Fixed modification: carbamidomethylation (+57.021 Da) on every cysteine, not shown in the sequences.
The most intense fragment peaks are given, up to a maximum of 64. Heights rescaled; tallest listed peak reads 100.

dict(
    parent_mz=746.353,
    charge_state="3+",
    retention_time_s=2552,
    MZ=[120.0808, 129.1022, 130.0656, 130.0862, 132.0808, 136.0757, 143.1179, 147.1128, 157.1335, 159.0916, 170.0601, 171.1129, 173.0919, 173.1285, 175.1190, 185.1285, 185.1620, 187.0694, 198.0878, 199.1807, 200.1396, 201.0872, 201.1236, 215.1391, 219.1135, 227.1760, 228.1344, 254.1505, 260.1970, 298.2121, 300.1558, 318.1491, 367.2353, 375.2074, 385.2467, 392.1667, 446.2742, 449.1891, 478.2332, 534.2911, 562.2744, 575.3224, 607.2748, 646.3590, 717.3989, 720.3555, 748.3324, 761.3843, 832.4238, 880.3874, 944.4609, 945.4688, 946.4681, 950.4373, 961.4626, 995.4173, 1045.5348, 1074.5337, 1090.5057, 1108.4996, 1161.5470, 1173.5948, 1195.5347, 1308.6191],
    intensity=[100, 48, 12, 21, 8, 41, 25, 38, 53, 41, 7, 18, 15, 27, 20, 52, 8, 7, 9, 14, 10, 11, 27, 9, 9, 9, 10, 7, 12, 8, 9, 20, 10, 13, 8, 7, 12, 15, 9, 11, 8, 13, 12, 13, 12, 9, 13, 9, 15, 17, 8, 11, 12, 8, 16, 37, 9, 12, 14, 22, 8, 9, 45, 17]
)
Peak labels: 147.1128: y1+ +K, 260.1970: y2+ +I, 446.2742: y3+ +W, 575.3224: y4+ +E, 646.3590: y5+ +A, 717.3989: y6+ +A, 832.4238: y7+ +D, 961.4626: y8+ +E, 1090.5057: y9+ +E, 1161.5470: y10+ +A, 171.1129: b2+ +AV, 318.1491: b3+ +M[+15.9949], 449.1891: b4+ +M, 562.2744: b5+ +I, 748.3324: b7+ +GE, 129.1022: y1-H2O+, 130.0862: y1-NH3+, 254.1505: b3-CH4SO+, 143.1179: a2+, 228.1344: int(IGG), 300.1558: int(IGE), 392.1667: int(M[+15.9949]MI), 159.0916: immonium W
Sequence: AVM[+15.9949]MIGEIGGTAEEDAAEWIK, fairly confident, 95%
Modified residues: oxidation on M3
Formula: C96H153N23O34S2
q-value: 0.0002
Observed mass: 2236.037 Da
Order taken from the database: A1-V2, G6-E7, I8-T11

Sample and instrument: Digestion protease: trypsin. Fragmentation was carried out by HCD, with Q Exactive HF as the instrument.